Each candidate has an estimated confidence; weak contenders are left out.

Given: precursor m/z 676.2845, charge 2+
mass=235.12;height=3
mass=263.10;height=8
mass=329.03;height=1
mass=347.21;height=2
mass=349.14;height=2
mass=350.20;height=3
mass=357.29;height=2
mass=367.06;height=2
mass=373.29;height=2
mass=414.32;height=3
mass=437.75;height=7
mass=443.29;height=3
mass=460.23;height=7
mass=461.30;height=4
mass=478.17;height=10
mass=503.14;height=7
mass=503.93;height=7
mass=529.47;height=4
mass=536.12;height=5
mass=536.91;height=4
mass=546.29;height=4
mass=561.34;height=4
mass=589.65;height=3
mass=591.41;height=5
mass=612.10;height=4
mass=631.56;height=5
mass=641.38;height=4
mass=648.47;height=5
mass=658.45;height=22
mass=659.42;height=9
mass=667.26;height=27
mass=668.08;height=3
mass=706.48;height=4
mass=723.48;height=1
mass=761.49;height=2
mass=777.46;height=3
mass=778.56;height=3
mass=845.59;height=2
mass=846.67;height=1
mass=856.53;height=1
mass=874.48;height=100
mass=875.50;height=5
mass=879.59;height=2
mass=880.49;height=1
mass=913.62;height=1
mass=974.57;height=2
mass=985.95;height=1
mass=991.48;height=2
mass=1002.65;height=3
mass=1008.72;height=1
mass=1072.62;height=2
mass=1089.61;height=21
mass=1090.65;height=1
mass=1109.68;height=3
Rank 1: MMSQPADTEEGR
Posterior probability: 99%
Calculated mass: 1350.5544 Da
Precursor mass error: +0.0 ppm
Bond coverage: 6 of 11
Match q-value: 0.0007
From protein: Uncharacterized hydrolase SAV2581 (SAV2581, Q99R57)
Protein's organism: Staphylococcus aureus
Neutral mass: 1350.554 Da
Matched peaks:
a2 235.12
b2 263.10
b3 350.20
y8(2+) 437.75
b4-18 460.23
b4 478.17
y5 591.41
parent-18(2+) 667.26
y6 706.48
y7 777.46
y8 874.48
y8 iso1 875.50
y9 1002.65
y10 1089.61
y10 iso1 1090.65

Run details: The sample was taken from Staphylococcus aureus subsp. aureus str. Newman. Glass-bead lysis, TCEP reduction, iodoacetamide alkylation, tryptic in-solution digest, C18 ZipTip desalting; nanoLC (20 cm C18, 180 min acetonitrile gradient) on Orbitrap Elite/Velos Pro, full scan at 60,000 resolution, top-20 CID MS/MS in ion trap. The sample: strain: Newman; material: cells; medium: chemically defined medium without methionine; treatment: methionine addition after methionine deprivation; dose: 10 mM methionine. Proteins were proteolysed with trypsin. Low-resolution MS/MS; allow 0.5 m/z on fragment masses.